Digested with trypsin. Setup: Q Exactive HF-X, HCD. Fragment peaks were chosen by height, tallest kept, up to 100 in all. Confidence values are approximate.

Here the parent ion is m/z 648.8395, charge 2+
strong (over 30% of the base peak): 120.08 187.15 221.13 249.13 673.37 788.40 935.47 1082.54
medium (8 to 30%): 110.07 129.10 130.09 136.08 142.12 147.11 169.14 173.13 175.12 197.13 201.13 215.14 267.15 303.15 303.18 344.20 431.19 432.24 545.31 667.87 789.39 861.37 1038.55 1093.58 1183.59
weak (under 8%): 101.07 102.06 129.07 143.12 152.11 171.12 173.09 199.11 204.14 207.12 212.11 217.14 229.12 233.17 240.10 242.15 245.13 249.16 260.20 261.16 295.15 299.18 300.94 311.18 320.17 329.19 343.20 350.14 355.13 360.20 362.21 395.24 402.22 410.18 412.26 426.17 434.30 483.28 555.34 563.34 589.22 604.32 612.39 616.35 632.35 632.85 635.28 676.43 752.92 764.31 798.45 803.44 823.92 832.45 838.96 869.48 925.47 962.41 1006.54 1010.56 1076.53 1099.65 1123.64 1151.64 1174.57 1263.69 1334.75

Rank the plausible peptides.
ITFFDGALEQR (confidence 0.99)

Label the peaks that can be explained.
y1 175.12; y2 303.18; y4 545.31; y5 616.35; y6 673.37; y7 788.40; y8 935.47; y9 1082.54; y10 1183.59; b2 215.14; b3 362.21; b2-H2O 197.13; b3-H2O 344.20; a2 187.15; internal GA 129.07; internal TF-CO 221.13; internal GAL 242.15; internal TF 249.13; internal FF-CO 267.15; internal FF 295.15; internal FFD 410.18; Q immonium 101.07; E immonium 102.06; F immonium 120.08

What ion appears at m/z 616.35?
m/z 616.35 corresponds to y5, i.e. the last 5 residues (ALEQR), charge 1+.

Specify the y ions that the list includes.
y1, y2, y4, y5, y6, y7, y8, y9 and y10.

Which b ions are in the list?
b2 and b3.